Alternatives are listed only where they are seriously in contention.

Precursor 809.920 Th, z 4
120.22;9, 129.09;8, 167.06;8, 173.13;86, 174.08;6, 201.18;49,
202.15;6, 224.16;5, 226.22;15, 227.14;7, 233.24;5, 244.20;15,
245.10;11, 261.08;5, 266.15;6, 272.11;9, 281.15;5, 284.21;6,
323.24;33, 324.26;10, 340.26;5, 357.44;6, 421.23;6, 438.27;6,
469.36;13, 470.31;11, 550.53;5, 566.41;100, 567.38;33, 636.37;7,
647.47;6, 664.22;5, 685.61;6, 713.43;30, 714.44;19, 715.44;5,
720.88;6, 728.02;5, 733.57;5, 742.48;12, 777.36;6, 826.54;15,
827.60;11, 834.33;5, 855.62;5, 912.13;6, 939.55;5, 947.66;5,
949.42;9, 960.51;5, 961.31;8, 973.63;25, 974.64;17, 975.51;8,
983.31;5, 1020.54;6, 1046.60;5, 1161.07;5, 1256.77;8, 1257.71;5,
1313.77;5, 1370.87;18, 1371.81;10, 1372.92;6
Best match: no reliable match
Neutral mass: 3235.651 Da

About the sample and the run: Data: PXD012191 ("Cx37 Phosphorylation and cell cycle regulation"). The origin of the sample is Mus musculus. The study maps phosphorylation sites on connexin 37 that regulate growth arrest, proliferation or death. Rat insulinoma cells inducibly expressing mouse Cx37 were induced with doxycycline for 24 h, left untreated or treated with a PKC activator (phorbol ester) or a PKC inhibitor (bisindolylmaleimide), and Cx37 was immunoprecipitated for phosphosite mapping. Mass spectrometer used: Orbitrap Fusion Lumos. Fragment tolerance: 0.5 m/z.